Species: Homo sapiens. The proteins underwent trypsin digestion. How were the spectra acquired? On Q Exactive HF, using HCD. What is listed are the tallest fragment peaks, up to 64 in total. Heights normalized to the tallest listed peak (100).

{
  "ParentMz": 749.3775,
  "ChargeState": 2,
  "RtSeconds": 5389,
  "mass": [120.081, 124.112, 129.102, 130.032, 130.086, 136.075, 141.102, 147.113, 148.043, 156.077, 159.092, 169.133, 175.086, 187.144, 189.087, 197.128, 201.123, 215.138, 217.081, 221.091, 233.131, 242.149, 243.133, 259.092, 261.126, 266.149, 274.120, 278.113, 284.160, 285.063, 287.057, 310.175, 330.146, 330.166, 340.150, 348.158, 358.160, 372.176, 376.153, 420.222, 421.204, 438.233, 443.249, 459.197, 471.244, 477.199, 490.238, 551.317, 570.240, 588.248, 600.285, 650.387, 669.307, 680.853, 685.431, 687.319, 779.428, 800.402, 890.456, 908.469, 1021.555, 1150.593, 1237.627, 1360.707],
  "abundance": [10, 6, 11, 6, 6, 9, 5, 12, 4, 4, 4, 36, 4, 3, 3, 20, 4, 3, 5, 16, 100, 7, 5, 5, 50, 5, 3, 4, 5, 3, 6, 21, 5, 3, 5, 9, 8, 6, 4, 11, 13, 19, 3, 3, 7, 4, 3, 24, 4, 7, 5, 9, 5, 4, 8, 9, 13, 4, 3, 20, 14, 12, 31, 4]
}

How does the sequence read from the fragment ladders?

The precursor's neutral mass is 1496.740 Da, given m/z 749.3775 and charge 2+.

y-ion ladder, read starting at the C-terminus, from H2O plus a proton (19.018):
y1 147.113: +128.095 = K
y2 310.175: +163.062 = Y
y3 438.233: +128.058 = Q
y4 551.317: +113.084 = L/I
y5 650.387: +99.070 = V
y6 779.428: +129.041 = E
y7 908.469: +129.041 = E
y8 1021.555: +113.086 = L/I
y9 1150.593: +129.038 = E
y10 1237.627: +87.034 = S
Intact peptide (MH+) less the final y ion: 260.12 = a gap that may be L/I + M(+15.99), or P + Y (this step gives no order)

For the b series, read from the N-terminus and start from a proton (1.007):
b2 261.126: +260.119 = a gap that may be L/I + M(+15.99), or P + Y (this step gives no order)
b3 348.158: +87.032 = S
b4 477.199: +129.041 = E

So far the sequence reads [260.119 Da]SELEEVLQYK, with masses in place of the unread parts. L is written for L/I.

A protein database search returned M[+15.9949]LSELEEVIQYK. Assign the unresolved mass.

M[+15.9949]L weighs 260.119, for the gap of 260.119.
Peptide mass: 1496.743 Da (calculated).

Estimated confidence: 99%
Explained peaks:
129.102  y1-H2O
130.086  y1-NH3
136.075  imm Y
147.113  y1
189.087  int(SE-CO)
197.128  b2-CH4SO
201.123  int(LS)
215.138  int(EL-CO)
217.081  int(SE)
233.131  a2
242.149  int(IQ)
243.133  int(EL)
259.092  int(EE)
261.126  b2
284.160  b3-CH4SO
310.175  y2
330.146  b3-H2O
330.166  int(LSE)
340.150  int(EEV-H2O)
348.158  b3
358.160  int(EEV)
372.176  int(ELE)
420.222  y3-H2O
421.204  y3-NH3
438.233  y3
443.249  int(LSEL)
471.244  int(LEEV)
477.199  b4
551.317  y4
650.387  y5
779.428  y6
890.456  y7-H2O
908.469  y7
1021.555  y8
1150.593  y9
1237.627  y10